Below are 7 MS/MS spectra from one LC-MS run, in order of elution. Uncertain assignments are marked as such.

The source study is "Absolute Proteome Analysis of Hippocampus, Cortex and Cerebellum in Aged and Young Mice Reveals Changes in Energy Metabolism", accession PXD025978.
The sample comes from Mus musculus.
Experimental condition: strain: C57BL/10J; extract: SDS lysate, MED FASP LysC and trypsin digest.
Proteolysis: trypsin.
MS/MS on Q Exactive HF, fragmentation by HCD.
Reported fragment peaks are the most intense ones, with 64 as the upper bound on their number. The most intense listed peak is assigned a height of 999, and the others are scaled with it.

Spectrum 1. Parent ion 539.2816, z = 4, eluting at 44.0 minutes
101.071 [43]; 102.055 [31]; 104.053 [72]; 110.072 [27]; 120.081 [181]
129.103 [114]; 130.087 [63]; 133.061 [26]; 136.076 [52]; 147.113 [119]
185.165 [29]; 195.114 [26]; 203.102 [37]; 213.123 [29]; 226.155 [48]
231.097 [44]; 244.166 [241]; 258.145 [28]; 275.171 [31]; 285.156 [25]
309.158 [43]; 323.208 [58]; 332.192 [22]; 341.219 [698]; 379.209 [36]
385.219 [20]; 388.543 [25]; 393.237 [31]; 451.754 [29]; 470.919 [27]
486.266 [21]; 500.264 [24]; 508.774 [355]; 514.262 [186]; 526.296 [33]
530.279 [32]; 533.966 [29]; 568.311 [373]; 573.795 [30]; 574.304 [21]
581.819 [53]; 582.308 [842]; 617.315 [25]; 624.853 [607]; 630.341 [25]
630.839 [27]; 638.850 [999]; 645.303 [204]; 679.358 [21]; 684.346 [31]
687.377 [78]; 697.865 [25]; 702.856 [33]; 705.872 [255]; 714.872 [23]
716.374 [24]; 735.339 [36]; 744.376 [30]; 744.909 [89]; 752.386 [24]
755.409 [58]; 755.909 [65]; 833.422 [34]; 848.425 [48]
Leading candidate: IRDEMVATEQERT(-h2o)PLQQK (prob. 0.10) / IRDEMVAT(-h2o)EQERTPLQQK (prob. 0.10) / IRDEMVATE(-h2o)QERTPLQQK (prob. 0.05) / IRDEMVATEQE(-h2o)RTPLQQK (prob. 0.05)
The doubt is over which residue is modified.
Assignments (best match): 147.113: y1+, 275.171: y2+, 705.872: y12++, 470.919: y12+++, 755.409: y13++, 385.219: b3+, 514.262: b4+, 645.303: b5+, 744.376: b6+, 129.103: y1-H2O+, 130.087: y1-NH3+, 258.145: y2-NH3+, 486.266: a4+, 716.374: a6+, 101.071: immonium Q, 102.055: immonium E, 104.053: immonium M, 755.909: y13++ 13C

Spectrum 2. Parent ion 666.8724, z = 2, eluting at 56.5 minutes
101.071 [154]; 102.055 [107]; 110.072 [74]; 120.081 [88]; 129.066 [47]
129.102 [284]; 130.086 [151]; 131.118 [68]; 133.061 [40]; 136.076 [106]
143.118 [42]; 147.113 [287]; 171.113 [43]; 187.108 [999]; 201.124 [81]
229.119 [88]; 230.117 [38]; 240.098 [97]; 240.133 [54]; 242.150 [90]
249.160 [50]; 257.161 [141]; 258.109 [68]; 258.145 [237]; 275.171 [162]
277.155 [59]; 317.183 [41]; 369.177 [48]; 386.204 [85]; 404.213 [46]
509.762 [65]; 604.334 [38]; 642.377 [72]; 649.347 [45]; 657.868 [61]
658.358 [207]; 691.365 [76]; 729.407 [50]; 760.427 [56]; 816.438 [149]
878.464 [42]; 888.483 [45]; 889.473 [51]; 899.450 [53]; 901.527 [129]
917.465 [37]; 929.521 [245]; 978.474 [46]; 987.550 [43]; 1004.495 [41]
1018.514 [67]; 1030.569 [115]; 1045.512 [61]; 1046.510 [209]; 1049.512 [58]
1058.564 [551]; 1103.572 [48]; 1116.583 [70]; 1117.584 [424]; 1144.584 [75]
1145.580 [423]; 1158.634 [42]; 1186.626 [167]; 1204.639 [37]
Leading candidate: SWRVISSIEQK (prob. 0.90)
Assignments: 147.113: y1+, 275.171: y2+, 404.213: y3+, 604.334: y5+, 691.365: y6+, 642.377: b5+, 729.407: b6+, 816.438: b7+, 929.521: b8+, 1058.564: b9+, 1186.626: b10+, 129.102: y1-H2O+, 130.086: y1-NH3+, 257.161: y2-H2O+, 258.145: y2-NH3+, 386.204: y3-H2O+, 901.527: a8+, 1030.569: a9+, 1158.634: a10+, 657.868: parent-H2O++, 658.358: parent-NH3++, 101.071: immonium Q, 102.055: immonium E

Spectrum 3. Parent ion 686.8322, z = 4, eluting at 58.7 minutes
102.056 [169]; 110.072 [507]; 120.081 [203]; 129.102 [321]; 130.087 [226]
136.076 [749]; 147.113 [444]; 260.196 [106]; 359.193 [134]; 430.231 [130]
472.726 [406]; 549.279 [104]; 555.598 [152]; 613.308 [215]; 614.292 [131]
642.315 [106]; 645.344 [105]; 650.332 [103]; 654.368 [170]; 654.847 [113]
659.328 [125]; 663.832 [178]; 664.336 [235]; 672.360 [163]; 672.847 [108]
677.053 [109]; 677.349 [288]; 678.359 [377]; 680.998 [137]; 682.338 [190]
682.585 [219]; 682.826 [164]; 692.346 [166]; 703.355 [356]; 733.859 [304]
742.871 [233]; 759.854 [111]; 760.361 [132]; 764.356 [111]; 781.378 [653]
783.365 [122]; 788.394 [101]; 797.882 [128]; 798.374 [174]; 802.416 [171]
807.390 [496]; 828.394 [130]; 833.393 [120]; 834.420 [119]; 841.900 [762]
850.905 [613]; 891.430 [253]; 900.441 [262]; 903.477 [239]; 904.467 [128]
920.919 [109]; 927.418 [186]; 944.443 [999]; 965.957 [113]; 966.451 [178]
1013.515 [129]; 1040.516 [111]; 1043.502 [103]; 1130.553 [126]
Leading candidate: GFRGGLDVTHGQTGTESVYCNFRNK with an M+1 precursor (prob. 0.99)
Assignments: 147.113: y1+, 678.359: y5+, 781.378: y6+, 944.443: y7+, 472.726: y7++, 1043.502: y8+, 1130.553: y9+, 759.854: y13++, 920.919: y16++, 614.292: y16+++, 680.998: y18+++, 703.355: b7+, 802.416: b8+, 903.477: b9+, 1040.516: b10+, 549.279: b11++, 613.308: b12++, 663.832: b13++, 692.346: b14++, 742.871: b15++, 807.390: b16++, 850.905: b17++, 900.441: b18++, 828.394: b23+++, 129.102: y1-H2O+, 130.087: y1-NH3+, 764.356: y6-NH3+, 927.418: y7-NH3+, 733.859: b15-H2O++, 798.374: b16-H2O++, 841.900: b17-H2O++, 891.430: b18-H2O++, 102.056: immonium E, 110.072: immonium H, 120.081: immonium F, 136.076: immonium Y, 664.336: b13++ 13C, 760.361: y13++ 13C

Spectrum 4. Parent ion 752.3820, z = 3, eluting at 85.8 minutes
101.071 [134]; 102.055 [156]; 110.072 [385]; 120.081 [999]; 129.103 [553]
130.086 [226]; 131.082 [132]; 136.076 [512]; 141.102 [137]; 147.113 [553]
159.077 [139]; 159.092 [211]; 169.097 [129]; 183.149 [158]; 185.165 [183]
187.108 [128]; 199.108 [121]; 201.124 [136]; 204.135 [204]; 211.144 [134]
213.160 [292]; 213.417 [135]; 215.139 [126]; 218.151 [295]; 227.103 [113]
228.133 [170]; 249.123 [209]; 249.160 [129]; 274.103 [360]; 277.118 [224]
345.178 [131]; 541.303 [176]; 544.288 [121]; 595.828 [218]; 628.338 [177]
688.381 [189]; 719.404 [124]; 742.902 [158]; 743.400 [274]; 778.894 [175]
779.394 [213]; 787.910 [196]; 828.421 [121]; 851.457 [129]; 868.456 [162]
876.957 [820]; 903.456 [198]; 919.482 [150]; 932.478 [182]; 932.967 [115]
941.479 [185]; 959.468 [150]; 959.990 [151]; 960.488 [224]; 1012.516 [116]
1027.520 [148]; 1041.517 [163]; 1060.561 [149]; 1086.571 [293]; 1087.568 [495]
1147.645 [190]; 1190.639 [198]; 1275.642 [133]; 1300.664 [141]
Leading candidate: SADVEPVSASAAHILGEVCRDK with an M+1 precursor (prob. 0.90)
Assignments: 147.113: y1+, 778.894: y15++, 876.957: y17++, 941.479: y18++, 159.077: b2+, 274.103: b3+, 129.103: y1-H2O+, 130.086: y1-NH3+, 932.478: y18-H2O++, 932.967: y18-NH3++, 131.082: a2+, 345.178: internal VSAS, 102.055: immonium E, 110.072: immonium H, 779.394: y15++ 13C

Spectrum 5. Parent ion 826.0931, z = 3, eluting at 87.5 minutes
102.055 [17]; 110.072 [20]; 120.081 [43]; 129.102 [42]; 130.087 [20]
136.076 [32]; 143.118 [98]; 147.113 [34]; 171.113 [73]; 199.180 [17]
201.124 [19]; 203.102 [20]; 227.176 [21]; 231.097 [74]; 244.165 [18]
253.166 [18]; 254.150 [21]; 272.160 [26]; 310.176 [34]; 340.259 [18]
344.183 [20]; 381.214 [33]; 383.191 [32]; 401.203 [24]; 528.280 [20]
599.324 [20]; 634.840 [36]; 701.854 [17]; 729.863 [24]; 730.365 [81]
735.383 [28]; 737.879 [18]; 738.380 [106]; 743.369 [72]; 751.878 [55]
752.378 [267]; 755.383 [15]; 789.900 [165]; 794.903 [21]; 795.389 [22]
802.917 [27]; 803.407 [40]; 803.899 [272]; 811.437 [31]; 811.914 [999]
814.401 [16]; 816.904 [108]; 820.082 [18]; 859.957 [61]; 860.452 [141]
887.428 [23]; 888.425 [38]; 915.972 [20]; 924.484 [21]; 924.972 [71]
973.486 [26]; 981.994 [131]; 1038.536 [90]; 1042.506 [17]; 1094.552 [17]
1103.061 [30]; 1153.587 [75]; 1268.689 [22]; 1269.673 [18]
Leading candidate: AVTELNEPLSNEDRN(deam)LLSVAYK (prob. 0.45) / AVTELNEPLSN(deam)EDRNLLSVAYK (prob. 0.40) / AVTELN(deam)EPLSNEDRNLLSVAYK (prob. 0.05)
The doubt is over which residue is modified.
Assignments (best match): 147.113: y1+, 310.176: y2+, 381.214: y3+, 755.383: y13++, 860.452: y15++, 924.972: y16++, 981.994: y17++, 1038.536: y18++, 1103.061: y19++, 1153.587: y20++, 171.113: b2+, 272.160: b3+, 401.203: b4+, 129.102: y1-H2O+, 130.087: y1-NH3+, 802.917: y14-H2O++, 803.407: y14-NH3++, 915.972: y16-H2O++, 973.486: y17-NH3++, 1094.552: y19-NH3++, 254.150: b3-H2O+, 383.191: b4-H2O+, 143.118: a2+, 244.165: a3+, 820.082: parent-H2O+++, 199.180: internal LL-CO, 201.124: internal VT, 203.102: internal TE-CO, 227.176: internal LL, 231.097: internal TE, 344.183: internal TEL, 102.055: immonium E, 136.076: immonium Y

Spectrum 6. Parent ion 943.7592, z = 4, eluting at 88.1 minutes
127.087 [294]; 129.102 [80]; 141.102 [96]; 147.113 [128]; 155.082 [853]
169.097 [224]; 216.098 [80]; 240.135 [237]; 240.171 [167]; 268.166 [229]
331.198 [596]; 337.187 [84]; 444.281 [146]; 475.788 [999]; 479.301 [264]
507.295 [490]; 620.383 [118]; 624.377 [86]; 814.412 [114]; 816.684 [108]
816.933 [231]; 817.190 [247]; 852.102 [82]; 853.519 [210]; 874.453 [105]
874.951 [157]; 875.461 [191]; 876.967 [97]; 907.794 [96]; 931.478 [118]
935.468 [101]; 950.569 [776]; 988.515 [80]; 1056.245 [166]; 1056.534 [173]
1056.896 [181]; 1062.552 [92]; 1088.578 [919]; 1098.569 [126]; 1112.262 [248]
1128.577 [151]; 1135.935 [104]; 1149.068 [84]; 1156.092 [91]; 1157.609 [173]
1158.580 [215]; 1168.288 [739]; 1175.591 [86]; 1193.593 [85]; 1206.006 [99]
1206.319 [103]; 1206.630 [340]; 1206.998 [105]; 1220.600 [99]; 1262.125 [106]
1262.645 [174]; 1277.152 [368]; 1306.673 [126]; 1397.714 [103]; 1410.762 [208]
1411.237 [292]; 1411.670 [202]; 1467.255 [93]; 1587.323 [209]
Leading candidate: GPLPAAPPTAPERQPSWERSPAASAPSLPPAAAVLPSK with an M+2 precursor (prob. 0.80) / GPLPAAPPTAPERQ(deam)PSWERSPAASAPSLPPAAAVLPSK with an M+1 precursor (prob. 0.05)
Either deamidation, or the instrument picked a heavier isotope.
Assignments (best match): 147.113: y1+, 331.198: y3+, 444.281: y4+, 853.519: y9+, 950.569: y10+, 475.788: y10++, 624.377: y13++, 1088.578: y32+++, 1112.262: y33+++, 1135.935: y34+++, 1168.288: y35+++, 155.082: b2+, 268.166: b3+, 507.295: b6+, 129.102: y1-H2O+, 127.087: a2+, 240.171: a3+, 479.301: a6+, 141.102: internal PA-CO, 169.097: internal PA, 240.135: internal PAA, 337.187: internal PAAP

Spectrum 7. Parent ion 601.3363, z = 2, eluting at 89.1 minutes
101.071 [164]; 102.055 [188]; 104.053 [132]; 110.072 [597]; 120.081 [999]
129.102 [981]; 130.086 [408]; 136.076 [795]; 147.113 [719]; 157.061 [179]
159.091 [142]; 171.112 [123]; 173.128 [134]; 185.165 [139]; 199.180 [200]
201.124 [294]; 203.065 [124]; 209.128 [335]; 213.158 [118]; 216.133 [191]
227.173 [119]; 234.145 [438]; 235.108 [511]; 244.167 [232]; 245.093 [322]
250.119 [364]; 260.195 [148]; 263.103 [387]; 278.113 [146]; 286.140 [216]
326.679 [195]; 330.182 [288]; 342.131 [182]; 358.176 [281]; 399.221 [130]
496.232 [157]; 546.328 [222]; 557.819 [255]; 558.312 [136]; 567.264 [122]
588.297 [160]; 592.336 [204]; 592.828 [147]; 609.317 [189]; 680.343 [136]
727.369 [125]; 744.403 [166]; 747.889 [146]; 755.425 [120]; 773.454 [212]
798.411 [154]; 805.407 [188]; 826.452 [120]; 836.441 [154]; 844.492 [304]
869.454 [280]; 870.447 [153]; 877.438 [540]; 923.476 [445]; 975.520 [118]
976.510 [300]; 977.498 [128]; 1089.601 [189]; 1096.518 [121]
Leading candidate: D(-h2o)FLAGGIAAAVSK (prob. 0.70)
Assignments: 147.113: y1+, 234.145: y2+, 546.328: y6+, 773.454: y9+, 844.492: y10+, 245.093: b2+, 358.176: b3+, 727.369: b8+, 798.411: b9+, 869.454: b10+, 129.102: y1-H2O+, 130.086: y1-NH3+, 216.133: y2-H2O+, 330.182: a3+, 592.336: parent-H2O++, 592.828: parent-NH3++, 120.081: immonium F